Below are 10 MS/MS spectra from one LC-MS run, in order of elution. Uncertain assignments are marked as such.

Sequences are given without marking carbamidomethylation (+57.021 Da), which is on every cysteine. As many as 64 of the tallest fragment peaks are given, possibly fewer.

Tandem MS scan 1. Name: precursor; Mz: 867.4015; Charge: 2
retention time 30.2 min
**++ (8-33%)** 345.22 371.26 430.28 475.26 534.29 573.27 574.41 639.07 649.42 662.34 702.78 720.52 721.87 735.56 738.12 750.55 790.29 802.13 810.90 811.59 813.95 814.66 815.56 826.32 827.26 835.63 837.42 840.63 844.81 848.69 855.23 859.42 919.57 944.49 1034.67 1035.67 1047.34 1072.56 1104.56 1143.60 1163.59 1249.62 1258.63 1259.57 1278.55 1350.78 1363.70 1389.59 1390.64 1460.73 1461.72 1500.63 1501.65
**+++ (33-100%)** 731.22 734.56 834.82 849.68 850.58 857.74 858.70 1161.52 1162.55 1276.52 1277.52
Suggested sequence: LCALDGGQEQQYHSK, almost certain, 99%
Molecular formula: C72H112N22O26S
Monoisotopic mass: 1732.7839 Da
Precursor mass error: +2.6 ppm
Cleavages seen: 12 of 14
Taxon: Mus musculus
Peaks accounted for:
371.26: y3 +HSK
534.29: y4 +Y
662.34: y5 +Q
790.29: y6 +Q
919.57: y7 +E
1104.56: y9 +GQ
1161.52: y10 +G
1276.52: y11 +D
639.07: y11++
1389.59: y12 +L
1460.73: y13 +A
731.22: y13++
810.90: y14++ +C
345.22: b3 +LCA
573.27: b5 +LD
944.49: b9
1072.56: b10 +Q
1363.70: b12 +QY
1500.63: b13 +H
1259.57: y11-NH3
430.28: a4
858.70: parent-H2O++
574.41: b5 iso1
1162.55: y10 iso1
1277.52: y11 iso1
1390.64: y12 iso1
1461.72: y13 iso1
1501.65: b13 iso1

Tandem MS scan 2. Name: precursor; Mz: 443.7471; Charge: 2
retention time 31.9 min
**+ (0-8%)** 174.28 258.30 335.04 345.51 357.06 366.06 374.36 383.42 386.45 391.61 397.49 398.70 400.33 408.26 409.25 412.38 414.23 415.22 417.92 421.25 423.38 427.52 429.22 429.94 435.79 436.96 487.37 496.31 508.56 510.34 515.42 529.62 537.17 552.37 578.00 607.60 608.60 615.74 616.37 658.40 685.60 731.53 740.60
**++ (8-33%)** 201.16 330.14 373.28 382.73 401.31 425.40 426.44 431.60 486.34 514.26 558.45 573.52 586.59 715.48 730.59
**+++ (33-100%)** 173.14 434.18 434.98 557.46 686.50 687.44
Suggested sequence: SLEAIPEK, almost certain, 99%
Molecular formula: C39H67N9O14
Monoisotopic mass: 885.4807 Da
Precursor mass error: -1.2 ppm
Cleavages seen: 4 of 7
Taxon: Mus musculus
Peaks accounted for:
373.28: y3 +PEK
486.34: y4 +I
557.46: y5 +A
686.50: y6 +E
201.16: b2 +SL
330.14: b3 +E
401.31: b4 +A
514.26: b5 +I
496.31: b5-H2O
173.14: a2
434.98: parent-H2O++
374.36: y3 iso1
487.37: y4 iso1
515.42: b5 iso1
558.45: y5 iso1
687.44: y6 iso1

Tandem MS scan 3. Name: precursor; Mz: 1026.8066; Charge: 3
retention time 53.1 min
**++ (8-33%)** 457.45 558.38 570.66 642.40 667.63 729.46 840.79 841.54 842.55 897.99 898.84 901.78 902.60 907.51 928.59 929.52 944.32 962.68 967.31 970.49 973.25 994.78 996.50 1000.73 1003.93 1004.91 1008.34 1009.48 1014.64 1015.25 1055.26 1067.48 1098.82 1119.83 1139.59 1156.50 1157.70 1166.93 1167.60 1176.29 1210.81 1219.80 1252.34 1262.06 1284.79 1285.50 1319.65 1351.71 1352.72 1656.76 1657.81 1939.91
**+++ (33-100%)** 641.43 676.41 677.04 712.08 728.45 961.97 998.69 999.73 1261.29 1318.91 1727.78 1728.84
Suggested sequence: LETVDPGGGGSWGADQEAPDPNSLSPSPQGR, almost certain, 99%
Molecular formula: C129H196N38O50
Monoisotopic mass: 3077.3962 Da
Precursor mass error: +0.6 ppm
Cleavages seen: 15 of 30
Taxon: Mus musculus
Peaks accounted for:
457.45: y4
641.43: y6 +PS
728.45: y7 +S
841.54: y8 +L
928.59: y9 +S
1139.59: y11 +PN
1351.71: y13 +PD
676.41: y13++
712.08: y14++ +A
840.79: y16++ +QE
897.99: y17++ +D
961.97: y19++ +GA
1055.26: y20++ +W
1098.82: y21++ +S
1261.29: y26++
1318.91: y27++ +D
558.38: b5
1156.50: b12
1284.79: b14 +GA
1656.76: b17 +DQE
1727.78: b18 +A
1939.91: b20 +PD
1119.83: b23++ +PNS
1176.29: b24++ +L
1219.80: b25++ +S
1252.34: y26-H2O++
1210.81: b25-H2O++
970.49: b11 or b20++
642.40: y6 iso1
729.46: y7 iso1
929.52: y9 iso1
1352.72: y13 iso1
1657.81: b17 iso1
1728.84: b18 iso1

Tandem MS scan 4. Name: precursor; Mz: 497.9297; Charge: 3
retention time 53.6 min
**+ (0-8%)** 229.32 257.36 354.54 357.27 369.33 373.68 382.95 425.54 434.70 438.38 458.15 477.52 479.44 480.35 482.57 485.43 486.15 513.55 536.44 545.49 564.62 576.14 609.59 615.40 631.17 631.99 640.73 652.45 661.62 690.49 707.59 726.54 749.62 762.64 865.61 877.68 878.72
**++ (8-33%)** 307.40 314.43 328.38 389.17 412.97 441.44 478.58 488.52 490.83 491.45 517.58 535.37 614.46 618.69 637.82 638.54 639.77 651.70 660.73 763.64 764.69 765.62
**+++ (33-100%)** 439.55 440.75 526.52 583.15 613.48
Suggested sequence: AATSEGPLFAASIEK, less likely, 35%
Peaks accounted for:
389.17: y3 +IEK
618.69: y6 +AAS
439.55: y8++ +LF
488.52: y9++ +P

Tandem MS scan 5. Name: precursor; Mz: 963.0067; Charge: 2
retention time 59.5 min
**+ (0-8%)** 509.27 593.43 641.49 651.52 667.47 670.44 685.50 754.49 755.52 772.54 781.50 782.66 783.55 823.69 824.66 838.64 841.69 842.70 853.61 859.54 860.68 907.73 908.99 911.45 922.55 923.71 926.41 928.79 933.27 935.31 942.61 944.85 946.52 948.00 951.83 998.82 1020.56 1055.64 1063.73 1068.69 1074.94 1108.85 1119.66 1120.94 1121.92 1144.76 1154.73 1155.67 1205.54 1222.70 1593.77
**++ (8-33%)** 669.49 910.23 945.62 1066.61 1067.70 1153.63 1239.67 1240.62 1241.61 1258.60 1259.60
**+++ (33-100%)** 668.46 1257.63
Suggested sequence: VSLSNALSSPTSLPPAAAGQG, highly likely, 90%
Molecular formula: C82H137N23O30
Monoisotopic mass: 1923.9902 Da
Precursor mass error: +4.5 ppm
Cleavages seen: 6 of 20
Taxon: Mus musculus
Peaks accounted for:
781.50: y9
1066.61: y12 +PTS
1153.63: y13 +S
1240.62: y14 +S
685.50: b7
772.54: b8 +S
859.54: b9 +S
1144.76: b12 +PTS
1257.63: b13 +L
1593.77: b17
1222.70: y14-H2O
667.47: b7-H2O
754.49: b8-H2O
1239.67: b13-H2O
668.46: y8 or b7-NH3
782.66: y9 iso1
860.68: b9 iso1
1067.70: y12 iso1
1154.73: y13 iso1
1241.61: y14 iso1
1258.60: b13 iso1

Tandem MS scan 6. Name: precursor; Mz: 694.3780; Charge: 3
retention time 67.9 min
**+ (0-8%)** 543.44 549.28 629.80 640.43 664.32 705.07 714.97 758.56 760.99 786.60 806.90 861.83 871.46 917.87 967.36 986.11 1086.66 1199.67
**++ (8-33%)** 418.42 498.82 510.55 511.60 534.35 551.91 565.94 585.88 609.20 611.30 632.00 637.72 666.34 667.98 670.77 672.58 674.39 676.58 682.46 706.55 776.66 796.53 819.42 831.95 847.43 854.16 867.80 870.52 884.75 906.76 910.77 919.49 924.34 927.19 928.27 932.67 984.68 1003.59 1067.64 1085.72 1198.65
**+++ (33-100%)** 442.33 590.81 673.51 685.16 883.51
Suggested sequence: ILDPAYPDVTLPLNSEVPK, highly likely, 90%
Molecular formula: C96H153N21O30
Monoisotopic mass: 2080.1092 Da
Precursor mass error: +1.4 ppm
Cleavages seen: 5 of 18
Peaks accounted for:
883.51: y8
442.33: y8++
498.82: y9++ +L
549.28: y10++ +T
928.27: y17++
510.55: b5
1085.72: b10
543.44: b10++
1198.65: b11 +L
1067.64: b10-H2O
534.35: b10-H2O++
590.81: b11-H2O++
796.53: b15-H2O++
910.77: b17-H2O++
673.51: y6 or b6
984.68: y18++ or b9
1086.66: b10 iso1
1199.67: b11 iso1

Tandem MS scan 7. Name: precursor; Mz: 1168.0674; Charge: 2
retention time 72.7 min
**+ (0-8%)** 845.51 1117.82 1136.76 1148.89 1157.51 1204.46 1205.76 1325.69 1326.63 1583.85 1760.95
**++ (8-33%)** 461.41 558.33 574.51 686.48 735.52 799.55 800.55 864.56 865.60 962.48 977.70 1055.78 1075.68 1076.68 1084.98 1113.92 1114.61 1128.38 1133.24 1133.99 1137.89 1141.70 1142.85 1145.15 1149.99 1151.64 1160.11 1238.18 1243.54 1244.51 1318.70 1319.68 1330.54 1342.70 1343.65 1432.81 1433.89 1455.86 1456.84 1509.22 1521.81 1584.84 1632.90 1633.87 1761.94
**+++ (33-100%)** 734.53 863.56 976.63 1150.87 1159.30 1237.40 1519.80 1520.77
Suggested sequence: QPWYQLSNNEVIECITQGR, highly likely, 90%
Molecular formula: C101H155N29O33S
Monoisotopic mass: 2334.1063 Da
Precursor mass error: +6.0 ppm
Cleavages seen: 12 of 18
Taxon: Mus musculus
Peaks accounted for:
461.41: y4
574.51: y5 +I
734.53: y6 +C
863.56: y7 +E
976.63: y8 +I
1075.68: y9 +V
1318.70: y11 +NE
1432.81: y12 +N
1519.80: y13 +S
1632.90: y14 +L
1760.95: y15 +Q
1055.78: y17++ +WY
1761.94: b14
845.51: y7-H2O
558.33: b4-NH3
686.48: b5-NH3
799.55: b6-NH3
1114.61: b9-NH3
1342.70: b11-NH3
1455.86: b12-NH3
1583.85: b13-H2O
1584.84: b13-NH3
1159.30: parent-H2O++
735.52: y6 iso1
800.55: b6-NH3 iso1
864.56: y7 iso1
977.70: y8 iso1
1076.68: y9 iso1
1319.68: y11 iso1
1343.65: b11-NH3 iso1
1433.89: y12 iso1
1456.84: b12-NH3 iso1
1520.77: y13 iso1
1633.87: y14 iso1

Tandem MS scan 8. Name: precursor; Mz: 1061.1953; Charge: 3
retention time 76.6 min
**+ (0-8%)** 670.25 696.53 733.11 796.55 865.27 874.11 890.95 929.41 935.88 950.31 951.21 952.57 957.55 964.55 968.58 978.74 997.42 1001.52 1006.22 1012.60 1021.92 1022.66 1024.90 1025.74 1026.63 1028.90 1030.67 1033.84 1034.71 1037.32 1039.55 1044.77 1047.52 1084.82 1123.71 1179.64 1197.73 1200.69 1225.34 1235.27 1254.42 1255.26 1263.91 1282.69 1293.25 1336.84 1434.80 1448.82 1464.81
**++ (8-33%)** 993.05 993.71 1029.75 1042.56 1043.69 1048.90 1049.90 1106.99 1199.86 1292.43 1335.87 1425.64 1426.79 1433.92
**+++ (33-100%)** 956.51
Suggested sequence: EWPVSGGAWNLGAQTYPEIIITGHADGTIK, highly likely, 90%
Molecular formula: C145H217N37O44
Monoisotopic mass: 3180.5880 Da
Precursor mass error: -7.5 ppm
Cleavages seen: 11 of 29
Taxon: Mus musculus
Peaks accounted for:
1012.60: y10
1464.81: y14
964.55: y18++
993.05: y19++ +G
1049.90: y20++ +L
1106.99: y21++ +N
1199.86: y22++ +W
1235.27: y23++ +A
1292.43: y25++ +GG
1335.87: y26++ +S
1433.92: y28++ +PV
956.51: y28+++
1425.64: a14

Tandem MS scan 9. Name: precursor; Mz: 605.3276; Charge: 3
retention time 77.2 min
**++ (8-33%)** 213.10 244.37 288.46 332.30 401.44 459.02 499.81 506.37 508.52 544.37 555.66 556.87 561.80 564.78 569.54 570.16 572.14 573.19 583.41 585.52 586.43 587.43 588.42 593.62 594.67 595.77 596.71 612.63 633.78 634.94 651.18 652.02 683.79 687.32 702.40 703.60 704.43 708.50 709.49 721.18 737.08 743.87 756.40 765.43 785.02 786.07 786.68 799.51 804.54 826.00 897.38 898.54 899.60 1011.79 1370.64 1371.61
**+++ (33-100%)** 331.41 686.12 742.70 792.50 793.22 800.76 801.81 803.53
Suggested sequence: LVAEEAWVLTEELSPK, almost certain, 99%
Molecular formula: C83H132N18O27
Monoisotopic mass: 1812.9509 Da
Precursor mass error: +5.5 ppm
Cleavages seen: 8 of 15
Taxon: Mus musculus
Peaks accounted for:
244.37: y2 +PK
331.41: y3 +S
702.40: y6 +EEL
803.53: y7 +T
459.02: y8++ +L
508.52: y9++ +V
213.10: b2 +LV
799.51: b7
898.54: b8 +V
506.37: b9++ +L
556.87: b10++ +T
1370.64: b12 +EE
686.12: b12++
742.70: b13++ +L
786.07: b14++ +S
792.50: y14-H2O++
612.63: b11-H2O++
804.54: y7 iso1
899.60: b8 iso1
1371.61: b12 iso1

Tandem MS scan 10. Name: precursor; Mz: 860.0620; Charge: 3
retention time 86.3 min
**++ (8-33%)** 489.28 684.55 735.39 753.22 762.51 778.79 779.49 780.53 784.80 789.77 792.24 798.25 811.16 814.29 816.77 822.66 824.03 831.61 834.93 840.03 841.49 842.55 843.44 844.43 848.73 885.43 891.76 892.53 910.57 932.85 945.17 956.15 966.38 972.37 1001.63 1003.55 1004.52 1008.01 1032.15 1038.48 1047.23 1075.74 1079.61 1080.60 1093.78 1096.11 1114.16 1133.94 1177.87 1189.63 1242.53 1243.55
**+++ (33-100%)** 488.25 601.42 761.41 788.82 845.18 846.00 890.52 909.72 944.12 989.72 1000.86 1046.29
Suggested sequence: FM[+15.9949]PIM[+15.9949]QWLYFDALECLPEDK, almost certain, 98%
Molecular formula: C119H172N24O34S3
Monoisotopic mass: 2577.1630 Da
Precursor mass error: +0.5 ppm
Cleavages seen: 11 of 19
Taxon: Mus musculus
Peaks accounted for:
488.25: y4
601.42: y5 +L
761.41: y6 +C
890.52: y7 +E
1003.55: y8 +L
1189.63: y10 +DA
780.53: b6
966.38: b7 +W
1079.61: b8 +L
1242.53: b9 +Y
753.22: b11++ +FD
788.82: b12++ +A
845.18: b13++ +L
909.72: b14++ +E
989.72: b15++ +C
1046.29: b16++ +L
489.28: y4 iso1
762.51: y6 iso1
1243.55: b9 iso1

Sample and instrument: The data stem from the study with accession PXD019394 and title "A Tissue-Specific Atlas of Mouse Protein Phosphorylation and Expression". Species of origin: Mus musculus. Part of a tissue atlas of mouse protein expression and phosphorylation across nine tissues. These runs hold brain protein expression profiled by GeLC-MS, with 12 gel slices, and testis phosphoproteome profiled by SCX fractionation and IMAC enrichment, with 12 fractions each injected twice. Peptides were generated by digestion with trypsin. The measurements used LTQ Orbitrap as the mass spectrometer and CID for fragmentation. Fragment m/z values are accurate only to about 0.5.